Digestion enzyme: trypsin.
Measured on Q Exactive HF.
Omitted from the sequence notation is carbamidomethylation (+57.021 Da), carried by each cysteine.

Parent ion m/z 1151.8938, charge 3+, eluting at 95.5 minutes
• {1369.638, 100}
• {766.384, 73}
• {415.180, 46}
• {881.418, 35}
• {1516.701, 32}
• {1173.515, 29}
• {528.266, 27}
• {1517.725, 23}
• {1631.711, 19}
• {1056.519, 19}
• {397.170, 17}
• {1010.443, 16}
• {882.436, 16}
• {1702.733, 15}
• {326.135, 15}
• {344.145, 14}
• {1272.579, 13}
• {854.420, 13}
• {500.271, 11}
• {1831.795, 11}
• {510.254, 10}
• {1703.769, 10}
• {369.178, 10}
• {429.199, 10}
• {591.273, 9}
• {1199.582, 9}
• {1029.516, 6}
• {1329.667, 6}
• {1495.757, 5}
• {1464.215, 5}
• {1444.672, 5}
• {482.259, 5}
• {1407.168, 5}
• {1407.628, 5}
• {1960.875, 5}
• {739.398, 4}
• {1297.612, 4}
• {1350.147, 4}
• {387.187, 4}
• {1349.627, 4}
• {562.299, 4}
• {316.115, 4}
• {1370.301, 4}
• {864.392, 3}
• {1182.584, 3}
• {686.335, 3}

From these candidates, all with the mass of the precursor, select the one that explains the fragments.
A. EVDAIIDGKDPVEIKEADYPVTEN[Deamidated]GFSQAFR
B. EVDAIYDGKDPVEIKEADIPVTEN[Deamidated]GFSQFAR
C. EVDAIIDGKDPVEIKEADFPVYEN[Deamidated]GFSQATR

Option C, EVDAIIDGKDPVEIKEADFPVYEN[Deamidated]GFSQATR.

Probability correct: 0.99
Ion assignments: 316.115 (internal-EAD), 326.135 (b3-H2O), 344.145 (b3), 387.187 (a4), 397.170 (b4-H2O), 415.180 (b4), 500.271 (a5), 510.254 (b5-H2O), 528.266 (b5), 562.299 (y5), 766.384 (y7), 864.392 (y8-NH3), 881.418 (y8), 1010.443 (y9), 1056.519 (b10), 1173.515 (y10), 1199.582 (y21++), 1272.579 (y11), 1369.638 (y12), 1407.168 (y25++), 1516.701 (y13), 1631.711 (y14), 1831.795 (y16)